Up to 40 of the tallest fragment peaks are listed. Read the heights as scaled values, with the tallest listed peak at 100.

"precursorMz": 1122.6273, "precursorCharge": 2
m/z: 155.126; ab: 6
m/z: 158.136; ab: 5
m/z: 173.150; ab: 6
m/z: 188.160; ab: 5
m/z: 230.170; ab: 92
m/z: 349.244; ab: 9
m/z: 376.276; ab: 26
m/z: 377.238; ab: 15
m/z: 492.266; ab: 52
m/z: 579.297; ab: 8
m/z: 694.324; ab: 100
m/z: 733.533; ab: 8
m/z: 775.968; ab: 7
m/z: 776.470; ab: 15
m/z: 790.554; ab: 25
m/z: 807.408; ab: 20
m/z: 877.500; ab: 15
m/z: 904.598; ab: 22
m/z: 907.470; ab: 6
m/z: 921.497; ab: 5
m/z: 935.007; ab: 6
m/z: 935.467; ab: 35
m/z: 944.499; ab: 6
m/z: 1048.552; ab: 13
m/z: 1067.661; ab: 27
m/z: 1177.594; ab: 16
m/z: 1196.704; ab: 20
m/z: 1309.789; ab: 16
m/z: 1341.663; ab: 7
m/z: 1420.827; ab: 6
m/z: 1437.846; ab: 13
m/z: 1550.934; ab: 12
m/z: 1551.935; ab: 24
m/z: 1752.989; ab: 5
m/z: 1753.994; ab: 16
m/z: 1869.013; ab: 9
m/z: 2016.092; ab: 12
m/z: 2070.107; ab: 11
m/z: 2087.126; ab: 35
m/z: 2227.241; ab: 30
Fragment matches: 376.276 (y1); 733.533 (y2); 790.554 (y3); 904.598 (y4); 1067.661 (y5); 1196.704 (y6); 1309.789 (y7); 1437.846 (y8); 1550.934 (y9); 775.968 (y9++); 1752.989 (y11); 377.238 (b1); 492.266 (b2); 579.297 (b3); 694.324 (b4); 807.408 (b5); 935.467 (b6); 1048.552 (b7); 1177.594 (b8); 1420.827 (y8-NH3); 349.244 (a1); 907.470 (a6); 230.170 (whole tag)
Ranking:
1. (tmt)-FDSDIQLEYNGK(tmt)K(tmt), probability 0.99
Mods: a TMT 6/10/11-plex tag on the N-terminus, a TMT 6/10/11-plex tag on K12 and a TMT 6/10/11-plex tag on K13
Theoretical neutral mass: 2243.2406 Da
Matched intensity: 72%
Backbone bonds with an ion: 12 of 12
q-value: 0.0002
Order taken from the database: none

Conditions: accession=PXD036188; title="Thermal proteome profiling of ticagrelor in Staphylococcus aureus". This one is from Staphylococcus aureus. Protease used: trypsin. The mass spectrometer used for acquisition was Q Exactive.